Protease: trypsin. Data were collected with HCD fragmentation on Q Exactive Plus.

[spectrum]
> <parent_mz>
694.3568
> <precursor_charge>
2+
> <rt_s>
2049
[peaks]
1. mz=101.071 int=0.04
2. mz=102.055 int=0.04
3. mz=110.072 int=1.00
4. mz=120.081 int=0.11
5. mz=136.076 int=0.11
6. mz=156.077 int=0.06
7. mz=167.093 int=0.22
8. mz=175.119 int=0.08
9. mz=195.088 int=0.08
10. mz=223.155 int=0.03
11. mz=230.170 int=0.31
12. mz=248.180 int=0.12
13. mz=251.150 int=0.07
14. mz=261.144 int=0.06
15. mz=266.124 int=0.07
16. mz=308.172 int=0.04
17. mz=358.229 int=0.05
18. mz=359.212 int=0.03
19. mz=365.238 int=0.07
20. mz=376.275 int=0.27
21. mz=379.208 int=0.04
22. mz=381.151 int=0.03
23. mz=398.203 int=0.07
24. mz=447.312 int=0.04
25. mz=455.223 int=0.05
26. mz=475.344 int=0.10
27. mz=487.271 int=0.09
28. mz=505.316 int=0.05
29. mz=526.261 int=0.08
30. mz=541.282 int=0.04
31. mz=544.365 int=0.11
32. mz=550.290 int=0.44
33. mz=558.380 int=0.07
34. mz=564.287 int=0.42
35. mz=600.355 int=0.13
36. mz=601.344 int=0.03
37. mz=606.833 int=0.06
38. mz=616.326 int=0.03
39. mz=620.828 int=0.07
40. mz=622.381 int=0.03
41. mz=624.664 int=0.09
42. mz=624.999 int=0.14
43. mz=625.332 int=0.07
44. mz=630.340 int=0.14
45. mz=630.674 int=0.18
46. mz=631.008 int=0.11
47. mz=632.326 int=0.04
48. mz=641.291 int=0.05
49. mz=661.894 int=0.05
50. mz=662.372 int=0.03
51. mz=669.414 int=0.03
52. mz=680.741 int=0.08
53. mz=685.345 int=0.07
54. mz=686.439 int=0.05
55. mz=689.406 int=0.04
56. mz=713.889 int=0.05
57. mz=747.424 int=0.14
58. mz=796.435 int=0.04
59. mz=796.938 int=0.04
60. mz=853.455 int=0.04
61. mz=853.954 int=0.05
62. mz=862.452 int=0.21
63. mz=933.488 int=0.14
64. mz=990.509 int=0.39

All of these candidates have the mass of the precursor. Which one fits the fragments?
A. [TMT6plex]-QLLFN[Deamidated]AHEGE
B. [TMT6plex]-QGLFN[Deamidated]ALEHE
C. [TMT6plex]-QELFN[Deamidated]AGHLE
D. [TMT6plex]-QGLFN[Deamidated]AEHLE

C

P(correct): 99%
Labelled peaks:
imm(H): 110.072
b8^2+: 564.287
b7: 990.509
cleaved tag: 230.170
int. GH-CO: 167.093
b5: 862.452
b6: 933.488
b4: 747.424
b3: 600.355
imm(F): 120.081
b2: 487.271
y5: 526.261
int. GH: 195.088
y3: 398.203
int. AGH: 266.124
b9^2+: 620.828
int. HL: 251.150
parent-H2O^2+: 685.345
y2: 261.144
b1: 358.229
y6: 641.291
y4: 455.223
int. AGHL: 379.208
imm(Q): 101.071
int. GHL: 308.172
imm(E): 102.055
int. HL-CO: 223.155
int. N[Deamidated]AGH: 381.151